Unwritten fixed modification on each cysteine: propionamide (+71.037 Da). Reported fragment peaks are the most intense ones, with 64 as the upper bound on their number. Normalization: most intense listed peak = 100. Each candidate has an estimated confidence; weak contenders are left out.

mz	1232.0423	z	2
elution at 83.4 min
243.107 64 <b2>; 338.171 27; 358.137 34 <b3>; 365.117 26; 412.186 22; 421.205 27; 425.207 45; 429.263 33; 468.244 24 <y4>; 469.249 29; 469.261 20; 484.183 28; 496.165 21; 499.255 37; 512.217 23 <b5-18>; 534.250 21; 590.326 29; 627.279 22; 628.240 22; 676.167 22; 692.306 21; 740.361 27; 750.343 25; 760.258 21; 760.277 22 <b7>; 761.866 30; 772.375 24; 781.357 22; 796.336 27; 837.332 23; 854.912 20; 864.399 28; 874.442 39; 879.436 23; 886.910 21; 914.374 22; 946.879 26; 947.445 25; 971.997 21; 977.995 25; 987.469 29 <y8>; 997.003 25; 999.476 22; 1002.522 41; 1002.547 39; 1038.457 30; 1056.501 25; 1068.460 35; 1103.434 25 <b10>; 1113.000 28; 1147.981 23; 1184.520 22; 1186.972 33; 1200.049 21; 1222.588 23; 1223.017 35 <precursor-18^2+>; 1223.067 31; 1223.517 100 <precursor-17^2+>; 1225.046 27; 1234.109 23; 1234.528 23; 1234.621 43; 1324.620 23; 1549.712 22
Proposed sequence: NQDATDDTELQNMNEYLSSFK, strong
Calculated monoisotopic mass: 2462.0544 Da
Precursor mass error: +6.4 ppm
Share of listed intensity explained: 20%
Protein's organism: Homo sapiens

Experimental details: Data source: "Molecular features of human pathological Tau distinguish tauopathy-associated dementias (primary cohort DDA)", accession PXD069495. Taxon: Homo sapiens. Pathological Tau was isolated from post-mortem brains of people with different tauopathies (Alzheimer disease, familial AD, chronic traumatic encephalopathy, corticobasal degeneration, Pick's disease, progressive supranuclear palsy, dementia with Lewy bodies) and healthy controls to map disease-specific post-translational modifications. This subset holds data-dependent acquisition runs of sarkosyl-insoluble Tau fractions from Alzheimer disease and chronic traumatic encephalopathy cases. The sample: material: cerebral cortex; clinical group: chronic traumatic encephalopathy; extract: sarkosyl-insoluble fraction. Cleaved with trypsin. These spectra were measured on timsTOF Pro.